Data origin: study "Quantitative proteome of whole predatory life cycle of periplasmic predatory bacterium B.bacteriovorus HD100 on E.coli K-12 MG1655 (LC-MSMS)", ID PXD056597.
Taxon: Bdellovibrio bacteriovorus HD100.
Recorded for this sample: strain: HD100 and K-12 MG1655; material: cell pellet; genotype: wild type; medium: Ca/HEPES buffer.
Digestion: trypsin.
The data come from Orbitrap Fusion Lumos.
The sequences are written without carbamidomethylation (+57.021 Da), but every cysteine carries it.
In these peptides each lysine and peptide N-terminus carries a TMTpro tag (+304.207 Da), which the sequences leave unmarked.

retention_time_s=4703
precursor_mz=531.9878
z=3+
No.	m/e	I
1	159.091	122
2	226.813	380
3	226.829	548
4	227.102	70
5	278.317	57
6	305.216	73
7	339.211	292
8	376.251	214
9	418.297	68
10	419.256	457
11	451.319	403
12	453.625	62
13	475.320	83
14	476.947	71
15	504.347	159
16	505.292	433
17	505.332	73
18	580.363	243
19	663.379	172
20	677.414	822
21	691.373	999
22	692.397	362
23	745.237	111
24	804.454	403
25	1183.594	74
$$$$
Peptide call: AEWILPEK
Match probability: 0.99
Not ruled out: none
Molecular formula: C63[13C]14H122N12[15N]4O19; Monoisotopic mass: 1592.9423 Da; Matched intensity: 63%; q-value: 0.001; Species: Bdellovibrio bacteriovorus; Stretches of unproven order: none
Labelled peaks: 159.091 is imm W, 227.102 is int PE, 305.216 is cleaved tag, 339.211 is y3++, 376.251 is b1, 451.319 is y1, 505.292 is b2, 580.363 is y2, 663.379 is a3, 677.414 is y3, 691.373 is b3, 804.454 is b4